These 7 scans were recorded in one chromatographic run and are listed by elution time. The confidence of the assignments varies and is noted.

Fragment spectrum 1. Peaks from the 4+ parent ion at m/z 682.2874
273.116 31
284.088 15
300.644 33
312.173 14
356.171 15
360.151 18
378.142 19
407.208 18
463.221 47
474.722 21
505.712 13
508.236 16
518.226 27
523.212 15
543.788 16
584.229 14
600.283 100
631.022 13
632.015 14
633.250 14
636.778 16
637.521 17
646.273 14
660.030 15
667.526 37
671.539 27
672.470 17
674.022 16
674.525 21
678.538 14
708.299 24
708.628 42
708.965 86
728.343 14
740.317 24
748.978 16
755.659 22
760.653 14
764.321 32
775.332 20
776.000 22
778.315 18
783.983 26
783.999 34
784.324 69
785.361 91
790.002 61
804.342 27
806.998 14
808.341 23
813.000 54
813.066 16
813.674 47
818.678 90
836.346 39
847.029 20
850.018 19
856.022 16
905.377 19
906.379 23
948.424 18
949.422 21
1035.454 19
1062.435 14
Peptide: SGQSSRGEQ(deam)HGSSSGSSSSYGQHGSGSR
Posterior probability: 40%
Lower-ranked matches: SGQSSRGEQHGSSSGSSSSYGQHGSGSR with an M+1 precursor (prob. 35%); SGQ(deam)SSRGEQHGSSSGSSSSYGQHGSGSR (prob. 5%)
Fragment matches (best match): 600.283: y6 | 785.361: y8 | 818.678: y25^3 | 708.965: y22^3 13C | 463.221: y5 | 708.628: y22^3 | 836.346: y18^2 | 300.644: y6^2 | 764.321: y16^2 | 273.116: b3 | 518.226: y10^2 | 949.422: y9 13C | 474.722: y9^2 | 1035.454: y10 | 360.151: b4 | 948.424: y9 | 1062.435: y22^2 | 728.343: y7 | 760.653: y23^3 | 646.273: y26^4

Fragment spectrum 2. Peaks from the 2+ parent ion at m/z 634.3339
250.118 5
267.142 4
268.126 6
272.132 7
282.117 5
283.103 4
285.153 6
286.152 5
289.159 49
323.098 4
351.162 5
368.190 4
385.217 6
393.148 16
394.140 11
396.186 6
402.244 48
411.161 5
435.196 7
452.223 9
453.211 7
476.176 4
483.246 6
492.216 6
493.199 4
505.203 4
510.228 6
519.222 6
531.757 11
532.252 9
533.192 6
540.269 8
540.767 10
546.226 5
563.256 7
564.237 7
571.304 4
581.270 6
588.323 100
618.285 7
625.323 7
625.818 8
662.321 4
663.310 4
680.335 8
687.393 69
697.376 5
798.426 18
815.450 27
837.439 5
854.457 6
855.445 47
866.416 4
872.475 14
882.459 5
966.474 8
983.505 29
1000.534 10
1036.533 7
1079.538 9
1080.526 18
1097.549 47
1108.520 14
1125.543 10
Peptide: GINQ(-nh3)GQVWIGGR
Posterior probability: 40%
Lower-ranked matches: GIN(-nh3)QGQVWIGGR (prob. 30%)
The peaks do not settle the modification site.
Fragment matches (best match): 588.323: y5 | 687.393: y6 | 289.159: y3 | 402.244: y4 | 855.445: y8-NH3 | 1097.549: y10 | 983.505: y9 | 815.450: y7 | 1080.526: y10-NH3 | 798.426: y7-NH3 | 872.475: y8 | 540.767: y10-NH3^2 | 625.818: precursor-NH3^2 | 680.335: b7 | 966.474: y9-NH3 | 564.237: b6-NH3 | 563.256: b6-H2O | 435.196: b5-H2O | 272.132: y3-NH3 | 625.323: precursor-H2O^2 | 453.211: b5 | 1036.533: b10 | 581.270: b6 | 396.186: b4 | 385.217: y4-NH3 | 268.126: b3-NH3 | 285.153: b3 | 286.152: int VW | 411.161: int NQ(-nh3)GQ | 866.416: b8 | 267.142: b3-H2O | 571.304: y5-NH3 | 662.321: b7-H2O | 283.103: int NQ(-nh3)G | 368.190: a4 | 663.310: b7-NH3

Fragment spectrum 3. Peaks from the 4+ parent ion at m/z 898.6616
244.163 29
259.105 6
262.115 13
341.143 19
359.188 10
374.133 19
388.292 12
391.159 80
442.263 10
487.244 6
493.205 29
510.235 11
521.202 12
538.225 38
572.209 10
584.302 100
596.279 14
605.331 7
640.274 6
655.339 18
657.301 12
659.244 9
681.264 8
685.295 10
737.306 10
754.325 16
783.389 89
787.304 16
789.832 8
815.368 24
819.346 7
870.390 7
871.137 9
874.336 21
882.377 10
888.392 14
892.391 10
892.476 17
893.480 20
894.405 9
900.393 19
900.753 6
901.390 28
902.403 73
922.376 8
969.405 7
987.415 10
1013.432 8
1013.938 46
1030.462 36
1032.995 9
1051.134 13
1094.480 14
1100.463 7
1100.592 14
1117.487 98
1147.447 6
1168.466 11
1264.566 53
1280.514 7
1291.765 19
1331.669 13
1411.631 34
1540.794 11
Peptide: FNEFFSQSC(cam)APGADPKSNLC(cam)ALC(cam)IGDEKGENK with an M+1 precursor
Posterior probability: 75%
Lower-ranked matches: FNEFFSQSC(cam)APGADPKSN(deam)LC(cam)ALC(cam)IGDEKGENK (prob. 5%); FNEFFSQSC(cam)APGADPKSNLC(cam)ALC(cam)IGDEKGEN(deam)K (prob. 5%)
The 1 Da shift has two readings: isotope or deamidation.
Organism: Mus musculus
Fragment matches (best match): 391.159: b3 | 538.225: b4 | 901.390: b7 13C | 374.133: b3-NH3 | 900.393: b7 | 754.325: b6-H2O | 262.115: b2 | 521.202: b4-NH3 | 657.301: a5 | 510.235: a4 | 892.391: b16^2 | 987.415: b8 | 685.295: b5 | 882.377: b7-H2O | 969.405: b8-H2O | 1147.447: b9

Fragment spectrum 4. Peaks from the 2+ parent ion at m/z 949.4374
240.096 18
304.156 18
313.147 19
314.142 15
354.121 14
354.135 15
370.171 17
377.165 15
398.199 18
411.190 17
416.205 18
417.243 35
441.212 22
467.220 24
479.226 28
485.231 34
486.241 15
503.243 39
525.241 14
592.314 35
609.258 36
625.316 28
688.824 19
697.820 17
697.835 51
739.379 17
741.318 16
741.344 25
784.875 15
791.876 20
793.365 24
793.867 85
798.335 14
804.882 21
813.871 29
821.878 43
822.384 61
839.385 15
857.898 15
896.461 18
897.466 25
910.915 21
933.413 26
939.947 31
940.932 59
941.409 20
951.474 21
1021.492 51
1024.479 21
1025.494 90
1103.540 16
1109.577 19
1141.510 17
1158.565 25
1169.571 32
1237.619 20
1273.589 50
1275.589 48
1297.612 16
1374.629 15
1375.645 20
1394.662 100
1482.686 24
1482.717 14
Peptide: LSNTSPEFQEM(ox)SLLER with an M+1 precursor
Posterior probability: 25%
Fragment matches: 1394.662: y11 | 1021.492: y8 | 697.835: y11^2 | 503.243: b5 | 417.243: y3 | 485.231: b5-H2O | 939.947: precursor-H2O^2 | 741.344: y12^2 | 791.876: y13^2 | 688.824: y11-H2O^2 | 304.156: y2 | 398.199: b4-H2O | 416.205: b4 | 1297.612: y10

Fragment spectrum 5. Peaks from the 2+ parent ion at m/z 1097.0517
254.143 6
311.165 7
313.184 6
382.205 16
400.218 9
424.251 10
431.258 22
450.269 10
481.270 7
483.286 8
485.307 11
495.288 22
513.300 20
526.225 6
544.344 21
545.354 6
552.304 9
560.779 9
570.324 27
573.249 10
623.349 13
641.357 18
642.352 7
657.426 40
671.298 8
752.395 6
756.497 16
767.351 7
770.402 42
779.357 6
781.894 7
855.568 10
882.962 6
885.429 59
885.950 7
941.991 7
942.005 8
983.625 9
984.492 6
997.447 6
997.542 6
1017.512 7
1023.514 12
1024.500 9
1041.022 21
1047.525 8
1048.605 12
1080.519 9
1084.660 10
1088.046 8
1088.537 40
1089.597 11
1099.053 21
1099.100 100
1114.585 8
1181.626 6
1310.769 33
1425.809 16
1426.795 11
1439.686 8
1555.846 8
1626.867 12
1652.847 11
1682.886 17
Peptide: GVIFATYSSLIGESQSGGKYK with an M+1 precursor
Posterior probability: 30%
Lower-ranked matches: GVIFATYSSLIGESQ(deam)SGGKYK (prob. 20%); DGLPGAQGIMGKPGDRGPKGER (prob. 20%)
Fragment matches (best match): 495.288: y4 | 1023.514: b20^2 | 552.304: y5 | 1088.046: precursor-NH3^2 | 941.991: b19^2 | 752.395: b7

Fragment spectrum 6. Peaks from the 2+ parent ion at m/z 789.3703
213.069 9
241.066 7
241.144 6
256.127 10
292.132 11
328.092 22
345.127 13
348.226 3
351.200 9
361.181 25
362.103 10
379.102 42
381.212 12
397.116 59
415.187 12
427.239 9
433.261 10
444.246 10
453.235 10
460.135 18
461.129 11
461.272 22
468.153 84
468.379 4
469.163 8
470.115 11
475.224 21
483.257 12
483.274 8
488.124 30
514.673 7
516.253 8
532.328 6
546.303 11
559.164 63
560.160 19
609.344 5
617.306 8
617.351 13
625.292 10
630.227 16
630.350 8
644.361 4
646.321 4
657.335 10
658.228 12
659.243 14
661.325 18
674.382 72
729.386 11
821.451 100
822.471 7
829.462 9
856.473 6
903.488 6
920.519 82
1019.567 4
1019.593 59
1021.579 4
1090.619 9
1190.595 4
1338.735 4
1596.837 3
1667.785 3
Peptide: C(pyrocam)PSC(cam)AVVFGGVNSIK
Posterior probability: 75%
Fragment matches: 821.451: y8 | 920.519: y9 | 674.382: y7 | 559.164: b5 | 1019.593: y10 | 488.124: b4 | 328.092: b3 | 461.272: y4 | 460.135: a4 | 617.351: y6 | 658.228: b6 | 470.115: b4-H2O | 444.246: y4-NH3 | 1090.619: y11 | 213.069: a2 | 241.066: b2 | 903.488: y9-NH3

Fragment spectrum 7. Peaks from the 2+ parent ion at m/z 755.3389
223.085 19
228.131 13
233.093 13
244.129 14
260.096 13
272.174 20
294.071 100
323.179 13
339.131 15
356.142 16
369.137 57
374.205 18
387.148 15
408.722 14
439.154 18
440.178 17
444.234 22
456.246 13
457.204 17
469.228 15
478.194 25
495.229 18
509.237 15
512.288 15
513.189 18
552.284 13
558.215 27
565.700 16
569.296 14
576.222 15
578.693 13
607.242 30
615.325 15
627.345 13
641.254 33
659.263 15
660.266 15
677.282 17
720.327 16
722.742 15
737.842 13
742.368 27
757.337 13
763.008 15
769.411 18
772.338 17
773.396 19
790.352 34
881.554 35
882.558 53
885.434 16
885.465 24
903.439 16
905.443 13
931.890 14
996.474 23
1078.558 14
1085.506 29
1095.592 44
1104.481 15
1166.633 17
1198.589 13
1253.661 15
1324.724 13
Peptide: DGSASGTTLLEALDC(cam)
Posterior probability: 90%
Formula: C60H100N16O27S
Theoretical neutral mass: 1508.6665 Da
Organism: Mus musculus
Cleavage: one end was not made by the enzyme
Fragment matches: 294.071: y2 | 790.352: b9 | 607.242: y5 | 1085.506: b12-H2O | 558.215: b7-H2O | 478.194: y4 | 677.282: b8 | 772.338: b9-H2O | 885.434: b10-H2O | 903.439: b10 | 720.327: y6 | 576.222: b7 | 659.263: b8-H2O | 1198.589: b13-H2O

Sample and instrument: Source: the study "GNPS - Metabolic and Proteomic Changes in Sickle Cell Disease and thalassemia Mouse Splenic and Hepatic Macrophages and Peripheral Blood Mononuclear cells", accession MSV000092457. Source organism: Mus musculus. Sample conditions: material: spleen macrophages; health: beta-thalassemia; genotype: Hbbth3/+ (heterozygous beta1/beta2 globin deletion). enzyme=trypsin. Spectra from timsTOF Pro 2.